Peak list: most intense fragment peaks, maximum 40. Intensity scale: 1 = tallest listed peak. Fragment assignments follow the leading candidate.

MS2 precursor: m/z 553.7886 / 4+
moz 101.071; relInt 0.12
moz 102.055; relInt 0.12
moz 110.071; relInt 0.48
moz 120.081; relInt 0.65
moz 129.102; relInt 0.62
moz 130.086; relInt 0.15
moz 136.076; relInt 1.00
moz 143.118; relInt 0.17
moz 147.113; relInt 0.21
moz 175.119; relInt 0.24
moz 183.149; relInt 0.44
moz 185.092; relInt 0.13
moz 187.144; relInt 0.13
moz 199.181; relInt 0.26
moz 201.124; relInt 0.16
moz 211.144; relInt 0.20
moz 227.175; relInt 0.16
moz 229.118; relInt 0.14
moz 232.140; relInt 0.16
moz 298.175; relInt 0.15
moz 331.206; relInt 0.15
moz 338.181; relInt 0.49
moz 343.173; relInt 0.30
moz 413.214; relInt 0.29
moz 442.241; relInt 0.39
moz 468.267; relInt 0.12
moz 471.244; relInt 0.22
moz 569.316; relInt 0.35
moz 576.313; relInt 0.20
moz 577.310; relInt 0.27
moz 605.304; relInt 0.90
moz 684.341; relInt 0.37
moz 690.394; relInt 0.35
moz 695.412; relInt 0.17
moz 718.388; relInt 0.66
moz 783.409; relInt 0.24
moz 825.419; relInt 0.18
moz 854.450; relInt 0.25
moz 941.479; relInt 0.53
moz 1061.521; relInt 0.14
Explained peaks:
* 175.119 = y1
* 232.140 = y2
* 331.206 = y3
* 468.267 = y4
* 569.316 = y5
* 684.341 = y6
* 783.409 = y7
* 854.450 = y8
* 941.479 = y9
* 471.244 = y9 2+
* 576.313 = y11 2+
* 343.173 = b3
* 442.241 = b4
* 605.304 = b5
* 718.388 = b6
* 1061.521 = b9
* 577.310 = a5
* 690.394 = a6
* 183.149 = internal PL-CO
* 199.181 = internal LL-CO
* 201.124 = internal LS
* 211.144 = internal PL
* 227.175 = internal LL
* 229.118 = internal LD
* 298.175 = internal PLS
* 338.181 = internal THV
* 110.071 = immonium H
* 136.076 = immonium Y
Best hit: RADVYLLDDPLSAVDTHVGR
Conf.: 0.99
Lower-ranked matches: nothing close
Chemical formula: C96H154N28O32; Calculated mass: 2211.1284 Da; Mass error: -1.4 ppm; Intensity explained: 76%; Neutral mass: 2211.125 Da; Order not fixed by the main ion series: R1-D3, L7-D9, P10-L11

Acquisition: The sample material stems from Drosophila melanogaster. Digestion was done with trypsin. Precursors were fragmented using HCD; instrument: Q Exactive.